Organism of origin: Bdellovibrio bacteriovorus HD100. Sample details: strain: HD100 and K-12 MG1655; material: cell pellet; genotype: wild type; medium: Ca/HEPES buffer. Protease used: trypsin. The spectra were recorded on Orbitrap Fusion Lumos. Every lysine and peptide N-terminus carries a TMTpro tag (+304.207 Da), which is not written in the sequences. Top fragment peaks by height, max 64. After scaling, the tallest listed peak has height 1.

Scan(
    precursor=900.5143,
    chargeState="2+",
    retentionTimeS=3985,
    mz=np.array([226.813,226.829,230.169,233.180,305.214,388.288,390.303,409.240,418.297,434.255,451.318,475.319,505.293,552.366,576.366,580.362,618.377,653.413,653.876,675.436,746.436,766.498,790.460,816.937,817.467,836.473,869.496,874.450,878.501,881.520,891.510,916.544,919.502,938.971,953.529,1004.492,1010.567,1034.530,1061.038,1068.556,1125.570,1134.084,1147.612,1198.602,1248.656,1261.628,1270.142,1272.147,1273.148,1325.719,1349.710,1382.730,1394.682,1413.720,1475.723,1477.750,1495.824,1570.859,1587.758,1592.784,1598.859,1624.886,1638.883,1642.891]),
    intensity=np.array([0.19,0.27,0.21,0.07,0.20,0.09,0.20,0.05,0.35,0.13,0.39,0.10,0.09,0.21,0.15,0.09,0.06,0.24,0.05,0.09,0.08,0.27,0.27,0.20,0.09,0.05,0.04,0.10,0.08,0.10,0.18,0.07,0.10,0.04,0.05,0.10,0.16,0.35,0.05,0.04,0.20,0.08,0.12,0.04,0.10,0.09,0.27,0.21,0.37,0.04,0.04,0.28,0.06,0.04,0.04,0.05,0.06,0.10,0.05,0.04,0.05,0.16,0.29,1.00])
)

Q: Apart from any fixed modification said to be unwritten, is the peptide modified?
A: No reportable modification.

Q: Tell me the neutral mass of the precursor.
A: Take the m/z, subtract 1.00728, multiply what remains by 2, and you get 1799.014 Da.

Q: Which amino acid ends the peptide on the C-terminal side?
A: K, lysine.

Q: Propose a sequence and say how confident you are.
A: IGTVDEDLTTK - secure

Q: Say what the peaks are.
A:
451.318: y(1)
418.297: b(1)
1034.530: b(7)
1382.730: y(10)
790.460: b(5)
766.498: y(4)
653.413: y(3)
552.366: y(2)
390.303: a(1)
305.214: whole tag
891.510: precursor-H2O²⁺
1010.567: y(6)
576.366: b(3)
1147.612: b(8)
1248.656: b(9)
475.319: b(2)
919.502: b(6)
881.520: y(5)
675.436: b(4)
1349.710: b(10)
1325.719: y(9)
Another precursor seems to contribute: EALQAVYARPNDDEMIEK [z=3] - b(2) 505.293, y(2) 580.362, b(3) 618.377, b(4) 746.436, b(5) 817.467, b(6) 916.544, y(5) 953.529, y(6) 1068.556, y(9) 1394.682